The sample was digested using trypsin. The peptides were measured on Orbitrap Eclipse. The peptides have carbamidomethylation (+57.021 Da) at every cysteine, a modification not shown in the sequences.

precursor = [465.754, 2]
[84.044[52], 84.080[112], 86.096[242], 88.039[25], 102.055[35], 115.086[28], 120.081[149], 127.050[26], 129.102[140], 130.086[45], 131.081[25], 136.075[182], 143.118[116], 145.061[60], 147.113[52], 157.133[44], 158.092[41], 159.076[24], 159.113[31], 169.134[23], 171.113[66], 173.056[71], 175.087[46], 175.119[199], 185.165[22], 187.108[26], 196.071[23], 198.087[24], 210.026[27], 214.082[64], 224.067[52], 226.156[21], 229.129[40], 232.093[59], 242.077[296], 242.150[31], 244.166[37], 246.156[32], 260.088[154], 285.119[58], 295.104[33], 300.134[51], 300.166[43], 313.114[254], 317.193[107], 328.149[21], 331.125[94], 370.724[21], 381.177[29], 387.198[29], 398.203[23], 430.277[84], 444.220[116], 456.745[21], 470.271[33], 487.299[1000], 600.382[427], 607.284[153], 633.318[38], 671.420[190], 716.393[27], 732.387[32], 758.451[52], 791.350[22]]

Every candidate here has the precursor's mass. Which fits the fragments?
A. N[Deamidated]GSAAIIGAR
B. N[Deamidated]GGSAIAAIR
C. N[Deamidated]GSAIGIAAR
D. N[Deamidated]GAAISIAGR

The answer is C, N[Deamidated]GSAIGIAAR. For the b and y ions, the match counts are 8 for A, 4 for B, 11 for C and 3 for D.

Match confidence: 99%
Marked peaks:
Imm-L/I: 86.096
a1: 88.039
int. SA-28: 131.081
int. IG-28: 143.118
a2: 145.061
y1-17: 158.092
int. SA: 159.076
int. IG: 171.113
b2: 173.056
y1: 175.119
y2-17: 229.129
a3: 232.093
b3-18: 242.077
int. AIG: 242.150
y2: 246.156
b3: 260.088
y3-17: 300.166
b4-18: 313.114
y3: 317.193
b4: 331.125
y8-18(2+): 370.724
y4: 430.277
parent-18(2+): 456.745
y5-17: 470.271
y5: 487.299
y6: 600.382
y7: 671.420
y8: 758.451